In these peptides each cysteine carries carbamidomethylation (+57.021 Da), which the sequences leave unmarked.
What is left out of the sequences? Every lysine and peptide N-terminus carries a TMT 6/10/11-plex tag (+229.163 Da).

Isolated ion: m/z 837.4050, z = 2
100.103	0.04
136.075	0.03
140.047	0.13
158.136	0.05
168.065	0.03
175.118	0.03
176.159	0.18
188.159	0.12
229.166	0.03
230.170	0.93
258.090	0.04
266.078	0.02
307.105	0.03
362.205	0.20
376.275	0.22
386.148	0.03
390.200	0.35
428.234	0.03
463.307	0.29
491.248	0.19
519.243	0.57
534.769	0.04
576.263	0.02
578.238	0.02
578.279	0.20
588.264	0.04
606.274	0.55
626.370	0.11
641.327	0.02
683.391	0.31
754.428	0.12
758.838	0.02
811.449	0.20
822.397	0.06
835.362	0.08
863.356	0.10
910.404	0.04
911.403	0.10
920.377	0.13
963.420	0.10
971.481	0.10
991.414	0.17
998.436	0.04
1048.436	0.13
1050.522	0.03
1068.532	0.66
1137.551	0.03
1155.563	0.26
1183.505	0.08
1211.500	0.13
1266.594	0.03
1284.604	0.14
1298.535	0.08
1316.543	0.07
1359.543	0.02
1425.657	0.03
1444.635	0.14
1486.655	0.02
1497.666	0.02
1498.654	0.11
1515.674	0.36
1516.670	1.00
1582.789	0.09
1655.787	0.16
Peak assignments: y_1 at 376.28; y_2 at 463.31; y_3 at 626.37; y_4 at 683.39; y_5 at 754.43; y_6 at 811.45; y_7 at 971.48; y_8 at 1068.53; y_8(2+) at 534.77; y_9 at 1155.56; y_10 at 1284.60; b_1 at 390.20; b_2 at 519.24; b_3 at 606.27; b_5 at 863.36; b_6 at 920.38; b_7 at 991.41; b_8 at 1048.44; b_9 at 1211.50; b_10 at 1298.54; y_8-H2O at 1050.52; y_9-H2O at 1137.55; y_10-H2O at 1266.59; b_3-H2O at 588.26; a_1 at 362.21; a_2 at 491.25; a_5 at 835.36; a_7 at 963.42; a_9 at 1183.51; internal-PC at 258.09; internal-PCGA at 386.15; Imm-Y at 136.08; cleaved tag at 230.17
Peptide: CESPCGAGYSK
Match confidence: firm, 99%
Modified residues: only the fixed ones; Formula: C64[13C]8H114N16[15N]2O23S2; Calculated monoisotopic mass: 1672.7955 Da; Precursor mass error: -0.0 ppm; Share of listed intensity explained: 67%; Bonds covered: 10 of 10; Source protein: EGF-like domain-containing protein (NEMVEDRAFT_v1g216821, A7SSL3); Species: Nematostella vectensis; Observed mass: 1672.795 Da

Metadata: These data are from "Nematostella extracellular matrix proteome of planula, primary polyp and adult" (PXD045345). Origin (species): Nematostella vectensis. Recorded for this sample: material: decellularized mesoglea (extracellular matrix). Digest: trypsin. The data come from Q Exactive.